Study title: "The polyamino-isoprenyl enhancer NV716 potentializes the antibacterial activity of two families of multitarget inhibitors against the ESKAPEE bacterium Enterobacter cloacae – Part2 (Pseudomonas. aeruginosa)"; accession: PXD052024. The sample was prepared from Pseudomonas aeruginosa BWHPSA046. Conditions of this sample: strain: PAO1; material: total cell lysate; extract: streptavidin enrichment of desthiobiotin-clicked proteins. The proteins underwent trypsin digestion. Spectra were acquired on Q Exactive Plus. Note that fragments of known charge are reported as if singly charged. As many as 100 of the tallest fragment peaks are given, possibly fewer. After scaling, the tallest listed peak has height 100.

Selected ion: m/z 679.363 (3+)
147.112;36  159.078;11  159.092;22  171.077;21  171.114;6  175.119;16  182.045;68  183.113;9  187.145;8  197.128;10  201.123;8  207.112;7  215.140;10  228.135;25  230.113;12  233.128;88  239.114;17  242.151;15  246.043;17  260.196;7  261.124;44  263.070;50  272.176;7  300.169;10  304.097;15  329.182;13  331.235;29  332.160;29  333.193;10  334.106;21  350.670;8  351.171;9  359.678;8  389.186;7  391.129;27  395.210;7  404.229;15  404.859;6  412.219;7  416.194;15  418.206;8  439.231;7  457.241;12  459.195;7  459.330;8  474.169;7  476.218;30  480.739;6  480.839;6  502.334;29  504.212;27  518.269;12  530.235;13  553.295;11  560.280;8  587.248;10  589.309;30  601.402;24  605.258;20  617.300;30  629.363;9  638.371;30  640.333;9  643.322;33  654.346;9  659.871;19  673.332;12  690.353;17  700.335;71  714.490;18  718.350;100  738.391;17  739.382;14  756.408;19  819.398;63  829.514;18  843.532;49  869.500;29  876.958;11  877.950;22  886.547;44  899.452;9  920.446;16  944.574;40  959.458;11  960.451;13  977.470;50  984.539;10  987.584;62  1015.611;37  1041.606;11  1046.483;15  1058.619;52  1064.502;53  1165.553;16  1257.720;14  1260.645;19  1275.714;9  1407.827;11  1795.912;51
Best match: DM(+15.99)AGLLTPYATGDLVK(+43.01)ALK 90%
Elemental formula: C90H150N22O29S
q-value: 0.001
Measured neutral mass: 2035.067 Da
Residues whose order the peaks leave open: D1-M2, P8-Y9, T11-G12
Peak annotations:
* 147.11 = y1
* 260.20 = y2
* 331.24 = y3
* 502.33 = y4
* 601.40 = y5
* 714.49 = y6
* 829.51 = y7
* 987.58 = y9
* 1058.62 = y10
* 659.87 = y12 2+
* 263.07 = b2
* 334.11 = b3
* 391.13 = b4
* 504.21 = b5
* 617.30 = b6
* 718.35 = b7
* 869.50 = y8-NH3
* 553.30 = b6-CH4SO
* 654.35 = b7-CH4SO
* 700.34 = b7-H2O
* 960.45 = b9-H2O
* 476.22 = a5
* 589.31 = a6
* 690.35 = a7
* 230.11 = int(ATG)
* 242.15 = int(AGL)
* 332.16 = int(PYA)
* 389.19 = int(M(+15.99)AGL)
* 605.26 = int(PYATGD)